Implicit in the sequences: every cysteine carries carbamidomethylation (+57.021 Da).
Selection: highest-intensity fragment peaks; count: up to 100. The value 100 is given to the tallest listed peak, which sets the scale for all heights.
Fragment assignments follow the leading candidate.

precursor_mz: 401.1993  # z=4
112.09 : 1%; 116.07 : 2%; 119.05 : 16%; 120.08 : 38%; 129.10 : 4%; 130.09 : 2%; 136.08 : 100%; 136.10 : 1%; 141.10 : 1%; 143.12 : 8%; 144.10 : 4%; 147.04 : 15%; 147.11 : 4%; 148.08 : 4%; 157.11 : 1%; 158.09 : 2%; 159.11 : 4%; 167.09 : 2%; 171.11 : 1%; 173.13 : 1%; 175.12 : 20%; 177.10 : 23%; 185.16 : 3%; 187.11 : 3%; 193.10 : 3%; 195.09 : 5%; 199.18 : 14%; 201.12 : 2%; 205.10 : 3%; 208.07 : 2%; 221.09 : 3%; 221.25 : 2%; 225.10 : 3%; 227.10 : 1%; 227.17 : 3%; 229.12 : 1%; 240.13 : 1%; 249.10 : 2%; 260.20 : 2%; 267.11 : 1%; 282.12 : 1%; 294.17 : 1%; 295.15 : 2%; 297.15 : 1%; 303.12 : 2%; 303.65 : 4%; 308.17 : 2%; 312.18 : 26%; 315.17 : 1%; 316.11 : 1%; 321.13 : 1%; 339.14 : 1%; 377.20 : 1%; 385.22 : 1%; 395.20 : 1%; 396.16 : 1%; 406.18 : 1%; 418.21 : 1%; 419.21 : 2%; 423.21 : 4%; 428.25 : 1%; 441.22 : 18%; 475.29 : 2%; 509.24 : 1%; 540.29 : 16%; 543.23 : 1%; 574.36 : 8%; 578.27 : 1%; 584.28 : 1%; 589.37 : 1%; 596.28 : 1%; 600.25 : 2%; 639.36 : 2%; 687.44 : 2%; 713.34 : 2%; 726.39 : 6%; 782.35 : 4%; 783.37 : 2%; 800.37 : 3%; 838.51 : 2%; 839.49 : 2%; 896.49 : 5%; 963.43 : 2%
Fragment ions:
112.09 → imm(R-NH3)
120.08 → imm(F)
136.08 → imm(Y)
143.12 → internal GL-CO
157.11 → y1-H2O
158.09 → y1-NH3
159.11 → internal SV-CO
167.09 → internal HG-CO
171.11 → internal GL
173.13 → internal LS-CO
175.12 → y1
177.10 → internal GF-CO
187.11 → internal SV
193.10 → a2
195.09 → internal HG
201.12 → internal LS
205.10 → internal GF
221.09 → b2
225.10 → internal SH
229.12 → internal VE
249.10 → internal EH-H2O
267.11 → internal EH
282.12 → internal SHG
294.17 → y2-H2O
295.15 → y2-NH3
308.17 → internal HGL
312.18 → y2
321.13 → internal NSH-H2O
339.14 → internal NSH
395.20 → internal SHGL
396.16 → internal NSHG
423.21 → y3-H2O
441.22 → y3
540.29 → y4
639.36 → y5
726.39 → y6
896.49 → y8
963.43 → b9
Candidates, best first:
  YGFNSHGLSVVEHR [0.99]
Chemical formula: C71H104N22O21
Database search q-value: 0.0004
From protein: Dihydroorotate dehydrogenase (quinone), mitochondrial (DHODH, Q02127)
Position in protein: 146-159
Measured neutral mass: 1600.768 Da

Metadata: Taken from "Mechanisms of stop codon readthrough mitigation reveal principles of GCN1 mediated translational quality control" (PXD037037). Species listed for the study: Caenorhabditis elegans and Homo sapiens. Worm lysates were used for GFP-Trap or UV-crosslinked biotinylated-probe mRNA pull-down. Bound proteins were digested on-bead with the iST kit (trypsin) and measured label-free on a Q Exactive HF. Proteins were cut into peptides with trypsin. Data were collected with HCD fragmentation on Q Exactive HF.